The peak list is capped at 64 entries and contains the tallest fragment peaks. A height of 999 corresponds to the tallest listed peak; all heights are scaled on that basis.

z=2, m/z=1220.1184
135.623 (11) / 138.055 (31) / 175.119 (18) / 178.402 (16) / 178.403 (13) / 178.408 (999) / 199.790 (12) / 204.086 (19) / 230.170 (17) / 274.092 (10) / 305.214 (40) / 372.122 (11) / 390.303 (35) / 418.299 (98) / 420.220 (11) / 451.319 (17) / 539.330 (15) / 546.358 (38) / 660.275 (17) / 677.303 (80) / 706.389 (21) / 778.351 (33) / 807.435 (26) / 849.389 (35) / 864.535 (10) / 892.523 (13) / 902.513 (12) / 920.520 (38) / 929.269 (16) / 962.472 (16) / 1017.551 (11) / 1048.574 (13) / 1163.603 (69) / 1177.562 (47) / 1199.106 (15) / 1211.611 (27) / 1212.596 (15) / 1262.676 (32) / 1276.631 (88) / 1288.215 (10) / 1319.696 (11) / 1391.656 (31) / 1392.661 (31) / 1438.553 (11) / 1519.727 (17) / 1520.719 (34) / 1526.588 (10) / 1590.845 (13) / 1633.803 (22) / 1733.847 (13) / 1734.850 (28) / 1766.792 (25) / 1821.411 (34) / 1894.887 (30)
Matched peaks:
m/z 175.119: y_1
m/z 420.220: y_4
m/z 677.303: y_6
m/z 778.351: y_7
m/z 849.389: y_8
m/z 962.472: y_9
m/z 1177.562: y_12
m/z 1276.631: y_13
m/z 1391.656: y_14
m/z 1519.727: y_15
m/z 1733.847: y_17
m/z 418.299: b_1
m/z 546.358: b_2
m/z 706.389: b_3
m/z 807.435: b_4
m/z 920.520: b_5
m/z 1048.574: b_6
m/z 1163.603: b_7
m/z 1262.676: b_8
m/z 1319.696: b_9
m/z 1590.845: b_12
m/z 660.275: y_6-NH3
m/z 902.513: b_5-H2O
m/z 390.303: a_1
m/z 892.523: a_5
m/z 1211.611: precursor-NH3²⁺
m/z 305.214: tag ion
m/z 1392.661: y_14 iso1
Peptide candidates:
1. (tmtpro)-IQC(cam)TLQDVGSALATPC(cam)SSAR	99%
Modifications: a TMTpro tag on the N-terminus, carbamidomethylation on C3 and carbamidomethylation on C16
Theoretical neutral mass: 2438.2218 Da
Precursor mass error: +0.2 ppm
Matched intensity: 39%
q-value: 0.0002
Organism: Homo sapiens
Observed mass: 2438.222 Da
Residues whose order the peaks leave open: S10-A11, P15-C16, S17-A19

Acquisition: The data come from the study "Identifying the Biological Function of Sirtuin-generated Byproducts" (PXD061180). Sample source (organism): Homo sapiens. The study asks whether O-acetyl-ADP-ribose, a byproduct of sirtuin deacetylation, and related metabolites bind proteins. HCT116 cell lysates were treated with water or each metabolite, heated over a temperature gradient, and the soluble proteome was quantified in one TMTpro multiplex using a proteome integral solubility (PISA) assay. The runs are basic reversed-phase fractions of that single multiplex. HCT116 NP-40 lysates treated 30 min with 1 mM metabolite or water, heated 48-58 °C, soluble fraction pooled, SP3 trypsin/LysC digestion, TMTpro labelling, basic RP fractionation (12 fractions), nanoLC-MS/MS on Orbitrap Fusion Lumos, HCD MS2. Sample conditions: strain: HCT116; material: cell lysate; extract: soluble fraction after 48-58 °C heat gradient; multiplexed treatments: water control, O-acetyl-ADP-ribose, ADP-ribose, nicotinamide, NAD, AMP (1 mM each). Digest: trypsin. These are HCD spectra acquired on Orbitrap Fusion Lumos.